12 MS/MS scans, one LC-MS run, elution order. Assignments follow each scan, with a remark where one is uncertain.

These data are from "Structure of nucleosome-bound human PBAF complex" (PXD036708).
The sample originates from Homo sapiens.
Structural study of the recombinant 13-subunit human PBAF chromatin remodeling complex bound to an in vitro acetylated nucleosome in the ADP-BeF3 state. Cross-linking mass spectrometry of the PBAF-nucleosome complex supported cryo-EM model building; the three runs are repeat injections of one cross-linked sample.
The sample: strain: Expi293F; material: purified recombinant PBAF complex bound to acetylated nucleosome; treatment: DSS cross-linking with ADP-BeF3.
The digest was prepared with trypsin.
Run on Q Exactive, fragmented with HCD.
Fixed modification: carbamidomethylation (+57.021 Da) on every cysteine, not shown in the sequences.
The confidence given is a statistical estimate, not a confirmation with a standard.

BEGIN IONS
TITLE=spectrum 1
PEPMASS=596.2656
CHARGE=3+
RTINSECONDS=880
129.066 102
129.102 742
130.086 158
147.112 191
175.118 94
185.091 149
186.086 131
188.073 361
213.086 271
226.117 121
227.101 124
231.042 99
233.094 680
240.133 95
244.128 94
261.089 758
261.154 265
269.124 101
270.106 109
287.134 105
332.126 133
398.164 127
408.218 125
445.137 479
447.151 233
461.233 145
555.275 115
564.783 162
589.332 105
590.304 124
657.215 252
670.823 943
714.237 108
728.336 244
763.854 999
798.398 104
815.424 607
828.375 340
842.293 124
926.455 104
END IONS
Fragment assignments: 147.112 (y1 +K), 261.154 (y2 +N), 461.233 (y4 +AE), 589.332 (y5 +K), 815.424 (y7 +PE), 408.218 (y7++), 564.783 (y10++ +GQQ), 670.823 (y12++ +PD), 728.336 (y13++ +D), 763.854 (y14++ +A), 828.375 (y15++ +E), 261.089 (b2 +ME), 332.126 (b3 +A), 447.151 (b4 +D), 129.102 (y1-H2O), 130.086 (y1-NH3), 244.128 (y2-NH3), 798.398 (y7-NH3), 926.455 (y8-NH3), 233.094 (a2), 185.091 (internal DP-CO), 186.086 (internal GQ), 213.086 (internal DP), 226.117 (internal QP), 227.101 (internal PE), 270.106 (internal PDG), 398.164 (internal PDGQ), 555.275 (internal PEKAE)
Peptide call: MEADPDGQQPEKAENK (99%)
Molecular formula: C72H115N21O30S | Bonds covered: 10 of 15 | From protein: SWI/SNF complex subunit SMARCC1 (SMARCC1, Q92922) | Observed mass: 1785.775 Da | Residues whose order the peaks leave open: P5-D6, G7-Q9, P10-E11, A13-E14

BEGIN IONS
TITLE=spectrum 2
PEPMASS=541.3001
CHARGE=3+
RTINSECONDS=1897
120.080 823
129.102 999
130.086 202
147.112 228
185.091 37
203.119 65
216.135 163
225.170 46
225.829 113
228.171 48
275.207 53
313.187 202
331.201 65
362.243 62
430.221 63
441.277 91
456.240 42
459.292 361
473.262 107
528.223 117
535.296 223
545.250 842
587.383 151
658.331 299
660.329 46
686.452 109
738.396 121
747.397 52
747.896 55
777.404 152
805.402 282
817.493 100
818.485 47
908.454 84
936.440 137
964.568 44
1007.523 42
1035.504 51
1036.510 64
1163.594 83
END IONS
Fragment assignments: 147.112 (y1 +K), 275.207 (y2 +K), 362.243 (y3 +S), 459.292 (y4 +P), 587.383 (y5 +K), 686.452 (y6 +V), 817.493 (y7 +M), 964.568 (y8 +F), 430.221 (b3 +RLC), 545.250 (b4 +D), 658.331 (b5 +L), 805.402 (b6 +F), 936.440 (b7 +M), 1035.504 (b8 +V), 1163.594 (b9 +K), 738.396 (b12++ +PSK), 129.102 (y1-H2O), 130.086 (y1-NH3), 441.277 (y4-H2O), 528.223 (b4-NH3), 777.404 (a6), 535.296 (prec-H2O+++), 185.091 (internal PS), 216.135 (internal SK), 228.171 (internal VK), 313.187 (internal KPS), 120.080 (imm(F)), 1036.510 (b8 isotope)
Peptide call: RLCDLFMVKPSKK (99%)
Molecular formula: C72H124N20O18S2 | Bonds covered: 10 of 12 | From protein: Protein polybromo-1 (PBRM1, Q86U86) | Observed mass: 1620.878 Da | Residues whose order the peaks leave open: R1-C3

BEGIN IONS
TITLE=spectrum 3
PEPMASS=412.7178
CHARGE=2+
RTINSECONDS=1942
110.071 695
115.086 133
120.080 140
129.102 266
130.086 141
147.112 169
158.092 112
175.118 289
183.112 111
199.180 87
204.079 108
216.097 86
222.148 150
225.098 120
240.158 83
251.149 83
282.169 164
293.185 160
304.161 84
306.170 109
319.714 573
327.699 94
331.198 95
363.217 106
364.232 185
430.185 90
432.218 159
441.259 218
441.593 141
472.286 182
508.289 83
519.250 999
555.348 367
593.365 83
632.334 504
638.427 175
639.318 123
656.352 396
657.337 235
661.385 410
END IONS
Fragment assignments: 147.112 (y1 +K), 593.365 (y5), 129.102 (y1-H2O), 130.086 (y1-NH3), 204.079 (a2), 120.080 (imm(F))
Peptide call: CAVLSFK (90%)
Molecular formula: C37H61N9O10S | Bonds covered: 2 of 6 | From protein: Protein polybromo-1 (PBRM1, Q86U86) | Observed mass: 823.421 Da | Residues whose order the peaks leave open: C1-A2, V3-F6

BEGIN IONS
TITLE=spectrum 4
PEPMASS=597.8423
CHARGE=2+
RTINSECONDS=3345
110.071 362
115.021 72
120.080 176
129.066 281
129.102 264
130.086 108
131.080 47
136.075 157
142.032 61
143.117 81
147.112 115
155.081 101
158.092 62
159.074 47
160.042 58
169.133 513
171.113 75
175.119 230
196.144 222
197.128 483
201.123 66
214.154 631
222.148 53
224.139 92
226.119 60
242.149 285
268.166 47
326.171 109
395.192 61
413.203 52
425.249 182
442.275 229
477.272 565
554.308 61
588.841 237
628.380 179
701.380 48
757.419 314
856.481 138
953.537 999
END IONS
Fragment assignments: 175.119 (y1 +R), 442.275 (y4 +PGI), 628.380 (y6 +SV), 757.419 (y7 +E), 856.481 (y8 +V), 953.537 (y9 +P), 477.272 (y9++), 242.149 (b2 +QI), 158.092 (y1-NH3), 425.249 (y4-NH3), 224.139 (b2-H2O), 214.154 (a2), 588.841 (prec-H2O++), 143.117 (internal GI-CO), 155.081 (internal PG), 169.133 (internal PV-CO), 171.113 (internal GI), 197.128 (internal PV), 268.166 (internal PGI), 326.171 (internal PVE), 413.203 (internal PVES)
Peptide call: QIPVESVPGIR (99%)
Molecular formula: C53H91N15O16 | Bonds covered: 6 of 10 | From protein: Histone acetyltransferase KAT2A (KAT2A, Q92830) | Observed mass: 1193.670 Da | Residues whose order the peaks leave open: Q1-I2, S6-V7, P8-I10

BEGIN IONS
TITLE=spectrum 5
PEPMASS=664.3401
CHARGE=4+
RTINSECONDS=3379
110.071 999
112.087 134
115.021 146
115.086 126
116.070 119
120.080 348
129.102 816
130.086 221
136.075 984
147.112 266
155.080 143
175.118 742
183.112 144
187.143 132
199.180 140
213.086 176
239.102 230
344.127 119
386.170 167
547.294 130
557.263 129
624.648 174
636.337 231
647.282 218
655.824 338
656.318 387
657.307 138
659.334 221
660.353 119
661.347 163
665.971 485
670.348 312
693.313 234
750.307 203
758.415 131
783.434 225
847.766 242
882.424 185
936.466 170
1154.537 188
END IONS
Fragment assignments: 147.112 (y1 +K), 750.307 (y6), 936.466 (y15++), 624.648 (y15+++), 847.766 (y21+++), 670.348 (b6), 783.434 (b7 +L), 129.102 (y1-H2O), 130.086 (y1-NH3), 344.127 (internal PMD), 557.263 (internal PSRSE), 112.087 (imm(R-NH3)), 136.075 (imm(Y))
Peptide call: LPSRSELPDYYLTIKKPMDMEK (60%); alternatively none of these (40%)
Observed mass: 2653.331 Da

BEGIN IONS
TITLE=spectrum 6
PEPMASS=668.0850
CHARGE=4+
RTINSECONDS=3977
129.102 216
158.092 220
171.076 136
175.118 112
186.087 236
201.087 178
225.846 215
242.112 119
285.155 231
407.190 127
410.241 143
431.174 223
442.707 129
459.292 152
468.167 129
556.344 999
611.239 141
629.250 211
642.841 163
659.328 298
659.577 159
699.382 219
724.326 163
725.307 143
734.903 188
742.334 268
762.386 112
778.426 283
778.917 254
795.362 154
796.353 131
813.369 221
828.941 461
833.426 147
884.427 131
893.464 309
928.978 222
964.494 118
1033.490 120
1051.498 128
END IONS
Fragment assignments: 459.292 (y4), 556.344 (y5 +P), 642.841 (y12++), 699.382 (y13++ +I), 734.903 (y14++ +A), 778.426 (y15++ +S), 828.941 (y16++ +T), 893.464 (y17++ +E), 928.978 (y18++ +A), 964.494 (y19++ +A), 629.250 (b7), 742.334 (b8 +L), 813.369 (b9 +A), 129.102 (y1-H2O), 468.167 (b5-NH3), 611.239 (b7-H2O), 724.326 (b8-H2O), 725.307 (b8-NH3), 795.362 (b9-H2O), 796.353 (b9-NH3), 285.155 (a3), 201.087 (internal AE), 242.112 (internal PSG), 410.241 (internal PPSK)
Peptide call: QPSGDSGLAAETSAISQDLEGVPPSKK (90%)
Molecular formula: C112H185N31O44 | Bonds covered: 11 of 26 | From protein: B-cell CLL/lymphoma 7 protein family member A (BCL7A, Q4VC05) | Observed mass: 2668.311 Da | Residues whose order the peaks leave open: Q1-G7, S16-V22, P24-K27

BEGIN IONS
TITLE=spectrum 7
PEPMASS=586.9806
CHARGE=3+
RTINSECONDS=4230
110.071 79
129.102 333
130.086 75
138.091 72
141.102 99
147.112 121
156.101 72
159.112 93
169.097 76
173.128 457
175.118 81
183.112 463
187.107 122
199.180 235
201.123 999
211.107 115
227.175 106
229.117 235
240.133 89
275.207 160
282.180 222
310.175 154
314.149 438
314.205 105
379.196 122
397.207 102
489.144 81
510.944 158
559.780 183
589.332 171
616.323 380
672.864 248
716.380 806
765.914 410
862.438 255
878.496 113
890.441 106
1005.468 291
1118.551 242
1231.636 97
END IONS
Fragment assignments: 147.112 (y1 +K), 275.207 (y2 +K), 890.441 (y7), 1005.468 (y8 +D), 1118.551 (y9 +L), 559.780 (y9++), 1231.636 (y10 +L), 616.323 (y10++), 672.864 (y11++ +L), 716.380 (y12++ +S), 765.914 (y13++ +V), 510.944 (y13+++), 229.117 (b2 +EV), 129.102 (y1-H2O), 130.086 (y1-NH3), 211.107 (b2-H2O), 310.175 (b3-H2O), 397.207 (b4-H2O), 201.123 (a2), 159.112 (internal VS-CO), 169.097 (internal VS-H2O), 187.107 (internal VS), 199.180 (internal LL-CO), 227.175 (internal LL), 314.205 (internal SLL), 489.144 (internal DDEE)
Peptide call: EVVSLLLDDEELEKK (99%)
Molecular formula: C77H131N17O29 | Bonds covered: 9 of 14 | From protein: Chromatin-remodeling ATPase INO80 (INO80, Q9ULG1) | Observed mass: 1757.920 Da | Residues whose order the peaks leave open: E1-V2, D9-E13

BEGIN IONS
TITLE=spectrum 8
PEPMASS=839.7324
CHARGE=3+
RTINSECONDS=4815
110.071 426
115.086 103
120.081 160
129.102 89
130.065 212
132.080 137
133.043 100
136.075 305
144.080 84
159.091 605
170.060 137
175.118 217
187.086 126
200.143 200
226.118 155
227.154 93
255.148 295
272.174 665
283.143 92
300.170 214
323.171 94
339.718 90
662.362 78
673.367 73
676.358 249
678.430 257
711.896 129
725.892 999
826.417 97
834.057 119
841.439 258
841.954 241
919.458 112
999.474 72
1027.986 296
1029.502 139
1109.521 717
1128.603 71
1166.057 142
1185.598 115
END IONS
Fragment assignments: 175.118 (y1 +R), 1185.598 (y10), 826.417 (y13++ +FYR), 919.458 (y14++ +W), 999.474 (y15++ +C), 1027.986 (y16++ +G), 1109.521 (y17++ +Y), 1166.057 (y18++ +L), 300.170 (b2 +WL), 272.174 (a2), 834.057 (prec-NH3+++), 110.071 (imm(H)), 120.081 (imm(F)), 133.043 (imm(C(cam))), 136.075 (imm(Y)), 159.091 (imm(W))
Peptide call: WLYGCWFYRPNETFHLATR (90%)
Molecular formula: C120H161N31O28S | Bonds covered: 8 of 18 | From protein: Protein polybromo-1 (PBRM1, Q86U86) | Observed mass: 2516.175 Da | Residues whose order the peaks leave open: F7-R9, P10-T18

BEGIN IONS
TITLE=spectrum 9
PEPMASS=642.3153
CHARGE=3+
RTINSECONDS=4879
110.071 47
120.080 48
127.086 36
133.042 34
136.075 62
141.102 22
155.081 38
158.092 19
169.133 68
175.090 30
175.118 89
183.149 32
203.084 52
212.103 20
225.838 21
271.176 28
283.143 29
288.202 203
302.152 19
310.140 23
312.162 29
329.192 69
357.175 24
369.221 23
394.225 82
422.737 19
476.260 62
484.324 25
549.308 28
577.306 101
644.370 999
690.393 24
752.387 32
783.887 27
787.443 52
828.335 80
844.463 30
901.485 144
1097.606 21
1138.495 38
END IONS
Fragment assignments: 175.118 (y1 +R), 329.192 (y3 +PG), 476.260 (y4 +F), 577.306 (y5 +T), 690.393 (y6 +L), 787.443 (y7 +P), 394.225 (y7++), 844.463 (y8 +G), 422.737 (y8++), 901.485 (y9 +G), 1097.606 (y11 +PV), 549.308 (y11++), 783.887 (y15++), 203.084 (b2 +MA), 302.152 (b3 +V), 828.335 (b8), 1138.495 (b12), 158.092 (y1-NH3), 312.162 (y3-NH3), 175.090 (a2), 212.103 (internal GGP), 310.140 (internal PPD), 120.080 (imm(F)), 133.042 (imm(C(cam)))
Peptide call: MAVGPPDCPVGGPLTFPGR (99%)
Molecular formula: C85H133N23O24S2 | Bonds covered: 12 of 18 | From protein: INO80 complex subunit E (INO80E, Q8NBZ0) | Observed mass: 1923.924 Da | Residues whose order the peaks leave open: M1-A2, P5-C8, P9-V10, P17-G18

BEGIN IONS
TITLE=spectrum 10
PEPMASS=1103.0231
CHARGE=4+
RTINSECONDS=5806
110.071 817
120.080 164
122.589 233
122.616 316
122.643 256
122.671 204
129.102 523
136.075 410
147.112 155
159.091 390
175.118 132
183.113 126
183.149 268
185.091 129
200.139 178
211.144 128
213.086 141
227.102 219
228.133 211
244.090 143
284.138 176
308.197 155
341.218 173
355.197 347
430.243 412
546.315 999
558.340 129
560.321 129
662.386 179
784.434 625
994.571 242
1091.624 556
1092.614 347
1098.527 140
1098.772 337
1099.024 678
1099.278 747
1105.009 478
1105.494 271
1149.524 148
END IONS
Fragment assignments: 147.112 (y1 +K), 430.243 (y3 +PW), 558.340 (y4 +K), 784.434 (y6 +PE), 994.571 (y8 +PI), 1091.624 (y9 +P), 546.315 (y9++), 228.133 (b2 +QV), 341.218 (b3 +L), 129.102 (y1-H2O), 560.321 (b5-NH3), 200.139 (a2), 1098.527 (prec-H2O++++), 1098.772 (prec-NH3++++), 183.149 (internal PI-CO), 185.091 (internal PD-CO), 211.144 (internal PI), 213.086 (internal PD), 227.102 (internal PE), 284.138 (internal PW), 308.197 (internal PPI), 355.197 (internal PEK), 662.386 (internal PPIPEK), 110.071 (imm(H)), 120.080 (imm(F)), 136.075 (imm(Y)), 159.091 (imm(W)), 1099.024 (prec-NH3++++ isotope), 1099.278 (prec-NH3++++ 2nd isotope)
Peptide call: QVLVHWGFYPDSYDTWVHSNDVDAEIEDPPIPEKPWK (60%); alternatively none of these (40%)
Observed mass: 4408.063 Da

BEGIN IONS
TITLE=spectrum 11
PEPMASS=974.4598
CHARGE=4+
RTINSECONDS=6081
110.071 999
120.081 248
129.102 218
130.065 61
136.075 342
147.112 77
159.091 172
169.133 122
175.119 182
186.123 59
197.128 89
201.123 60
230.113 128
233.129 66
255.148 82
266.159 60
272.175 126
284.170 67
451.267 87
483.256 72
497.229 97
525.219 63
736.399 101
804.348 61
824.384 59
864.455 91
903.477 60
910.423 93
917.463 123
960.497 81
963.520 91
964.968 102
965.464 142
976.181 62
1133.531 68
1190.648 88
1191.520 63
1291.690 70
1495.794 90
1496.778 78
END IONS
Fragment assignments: 175.119 (y1 +R), 451.267 (y3 +LY), 736.399 (y6 +GLD), 864.455 (y7 +Q), 963.520 (y8 +V), 1190.648 (y11 +GGI), 1291.690 (y12 +T), 1495.794 (y14 +GF), 525.219 (b4), 1191.520 (b9), 497.229 (a4), 804.348 (internal PYMFQH), 110.071 (imm(H)), 120.081 (imm(F)), 136.075 (imm(Y))
Peptide call: ICNHPYMFQHIEESFSEHLGFTGGIVQGLDLYR (90%)
Molecular formula: C176H256N46O51S2 | Bonds covered: 10 of 32 | From protein: SWI/SNF-related matrix-associated actin-dependent regulator of chromatin subfamily A member 4 (SMARCA4, P51532) | Observed mass: 3893.810 Da | Residues whose order the peaks leave open: I1-H4, P5-Q9, H10-L19, G20-F21, G23-I25, G28-D30, L31-Y32

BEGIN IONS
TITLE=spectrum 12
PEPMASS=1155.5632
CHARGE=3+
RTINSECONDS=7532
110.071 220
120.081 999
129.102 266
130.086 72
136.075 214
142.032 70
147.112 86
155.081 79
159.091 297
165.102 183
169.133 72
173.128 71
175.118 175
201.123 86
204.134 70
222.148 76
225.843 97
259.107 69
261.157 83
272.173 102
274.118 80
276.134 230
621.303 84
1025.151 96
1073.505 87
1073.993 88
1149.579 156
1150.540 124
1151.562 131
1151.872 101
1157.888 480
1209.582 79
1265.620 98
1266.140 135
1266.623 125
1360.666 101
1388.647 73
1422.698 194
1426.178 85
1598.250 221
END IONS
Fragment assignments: 147.112 (y1 +K), 204.134 (y2 +G), 261.157 (y3 +G), 1073.505 (y18++), 1265.620 (y22++), 1422.698 (y26++), 621.303 (b5), 129.102 (y1-H2O), 130.086 (y1-NH3), 1149.579 (prec-H2O+++), 120.081 (imm(F)), 136.075 (imm(Y)), 159.091 (imm(W))
Peptide call: FSSWIGGSILASLGTFQQMWISKQEYEEGGK (60%); alternatively none of these (40%)
Observed mass: 3463.668 Da